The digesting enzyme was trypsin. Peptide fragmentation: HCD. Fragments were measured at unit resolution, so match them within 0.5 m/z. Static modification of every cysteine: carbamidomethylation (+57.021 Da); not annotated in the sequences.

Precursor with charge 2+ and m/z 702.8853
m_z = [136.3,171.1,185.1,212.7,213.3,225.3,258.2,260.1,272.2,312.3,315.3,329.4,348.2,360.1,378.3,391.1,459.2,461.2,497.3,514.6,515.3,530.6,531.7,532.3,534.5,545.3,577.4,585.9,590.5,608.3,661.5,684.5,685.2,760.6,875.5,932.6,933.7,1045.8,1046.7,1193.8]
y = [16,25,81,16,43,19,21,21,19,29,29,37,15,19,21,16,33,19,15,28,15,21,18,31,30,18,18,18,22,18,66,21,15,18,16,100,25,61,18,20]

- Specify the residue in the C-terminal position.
  It is arginine (R).

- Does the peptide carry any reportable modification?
  No, none to report.

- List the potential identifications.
  #1 VLFIGDVFGQPGR (99%)

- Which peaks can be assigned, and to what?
  y9 932.6
a2 185.1
y6 661.5
y10 1045.8
b2 213.3
y3 329.4
y3-NH3 312.3
y5 514.6
y9 13C 933.7
b5 530.6
y10 13C 1046.7
y7 760.6
y8 875.5
y5-NH3 497.3

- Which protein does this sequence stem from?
  Phosphatase/phosphodiesterase DR_1281 (DR_1281, Q9RUV0), residues 3 to 15.